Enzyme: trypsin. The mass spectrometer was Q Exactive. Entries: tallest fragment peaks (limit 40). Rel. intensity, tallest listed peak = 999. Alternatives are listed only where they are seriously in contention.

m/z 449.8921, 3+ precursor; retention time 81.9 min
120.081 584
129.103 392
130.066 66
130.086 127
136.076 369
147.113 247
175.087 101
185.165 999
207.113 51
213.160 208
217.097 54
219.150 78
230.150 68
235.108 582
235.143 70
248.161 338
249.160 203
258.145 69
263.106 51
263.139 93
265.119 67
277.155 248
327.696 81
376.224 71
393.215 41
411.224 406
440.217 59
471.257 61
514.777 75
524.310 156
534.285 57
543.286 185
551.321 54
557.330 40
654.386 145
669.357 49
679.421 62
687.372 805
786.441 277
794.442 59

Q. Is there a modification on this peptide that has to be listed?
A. No, nothing to report.

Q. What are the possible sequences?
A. DFGSFDKFKEK
Probability: 0.99

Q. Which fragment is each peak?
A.
120.081	Imm-F
129.103	y(1)-18
130.086	y(1)-17
147.113	y(1)
235.108	a(2)
258.145	y(2)-18
263.106	b(2)
471.257	y(7)^2
514.777	y(8)^2
543.286	y(9)^2
551.321	y(4)
679.421	y(5)
794.442	y(6)
Probably mixed in: IVYLYTK, charge 2, m/z 450.27; its peaks: b(2) 213.160, y(2) 248.161, b(3) 376.224, y(3) 411.224, y(4) 524.310, y(5) 687.372, y(6) 786.441